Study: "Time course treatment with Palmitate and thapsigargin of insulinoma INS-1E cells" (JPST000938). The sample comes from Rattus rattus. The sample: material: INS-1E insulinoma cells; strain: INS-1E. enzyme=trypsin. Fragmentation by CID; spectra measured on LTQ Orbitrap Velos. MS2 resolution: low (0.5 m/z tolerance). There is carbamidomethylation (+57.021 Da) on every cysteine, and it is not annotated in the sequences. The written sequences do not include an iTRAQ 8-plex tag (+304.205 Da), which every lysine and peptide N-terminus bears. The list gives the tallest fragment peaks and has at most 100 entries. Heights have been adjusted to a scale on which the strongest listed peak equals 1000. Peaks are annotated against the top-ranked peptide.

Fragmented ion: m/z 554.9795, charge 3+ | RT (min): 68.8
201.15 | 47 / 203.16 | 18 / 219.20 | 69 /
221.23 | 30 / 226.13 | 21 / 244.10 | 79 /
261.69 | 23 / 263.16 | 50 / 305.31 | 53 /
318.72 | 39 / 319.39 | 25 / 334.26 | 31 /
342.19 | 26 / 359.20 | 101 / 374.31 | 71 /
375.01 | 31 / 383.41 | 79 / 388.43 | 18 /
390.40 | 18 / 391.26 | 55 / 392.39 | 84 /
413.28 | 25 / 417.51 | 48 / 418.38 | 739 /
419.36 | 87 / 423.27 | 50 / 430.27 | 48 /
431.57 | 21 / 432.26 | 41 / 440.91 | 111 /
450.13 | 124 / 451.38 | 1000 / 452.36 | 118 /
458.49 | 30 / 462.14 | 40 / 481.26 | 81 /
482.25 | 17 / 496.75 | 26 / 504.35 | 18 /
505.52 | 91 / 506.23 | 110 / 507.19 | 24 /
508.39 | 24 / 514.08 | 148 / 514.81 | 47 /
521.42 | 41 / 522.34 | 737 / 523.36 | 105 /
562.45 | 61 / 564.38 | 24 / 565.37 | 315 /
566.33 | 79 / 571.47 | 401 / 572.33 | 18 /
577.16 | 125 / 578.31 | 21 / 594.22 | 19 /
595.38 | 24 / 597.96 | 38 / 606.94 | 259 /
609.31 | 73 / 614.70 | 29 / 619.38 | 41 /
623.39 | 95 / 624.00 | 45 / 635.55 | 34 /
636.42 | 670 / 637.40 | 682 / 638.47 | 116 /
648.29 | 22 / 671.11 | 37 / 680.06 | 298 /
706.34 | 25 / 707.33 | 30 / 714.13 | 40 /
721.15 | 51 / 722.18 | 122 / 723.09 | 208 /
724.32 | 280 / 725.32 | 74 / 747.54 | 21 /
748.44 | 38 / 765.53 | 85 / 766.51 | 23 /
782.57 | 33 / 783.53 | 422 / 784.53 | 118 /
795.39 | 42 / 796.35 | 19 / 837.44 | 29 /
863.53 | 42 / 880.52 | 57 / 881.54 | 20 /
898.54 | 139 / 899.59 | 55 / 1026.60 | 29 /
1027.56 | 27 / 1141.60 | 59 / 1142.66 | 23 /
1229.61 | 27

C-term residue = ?
That is lysine (K).

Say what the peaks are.
451.38 (y1 +K), 522.34 (y2 +A), 637.40 (y3 +D), 623.39 (y8(2+)), 418.38 (b1 +I), 565.37 (b2 +F), 636.42 (b3 +A), 783.53 (b4 +F), 392.39 (b4(2+)), 898.54 (b5 +D), 450.13 (b5(2+)), 1026.60 (b6 +Q), 1141.60 (b7 +D), 571.47 (b7(2+)), 606.94 (b8(2+) +A), 504.35 (y2-18), 440.91 (y5(2+) or b5-18(2+)), 514.08 (b6(2+) or y6(2+)), 765.53 (y4 or b4-18), 419.36 (b1 isotope), 452.36 (y1 isotope), 523.36 (y2 isotope), 566.33 (b2 isotope), 638.47 (y3 isotope), 784.53 (b4 isotope), 899.59 (b5 isotope), 1142.66 (b7 isotope)

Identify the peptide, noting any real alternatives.
- IFAFDQDAK: 99%

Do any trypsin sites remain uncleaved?
No site was missed.

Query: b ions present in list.
b1, b2, b3, b4, b5, b6, b7 and b8.

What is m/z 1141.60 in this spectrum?
m/z 1141.60: b7, the first 7 residues (IFAFDQD), charge 1+.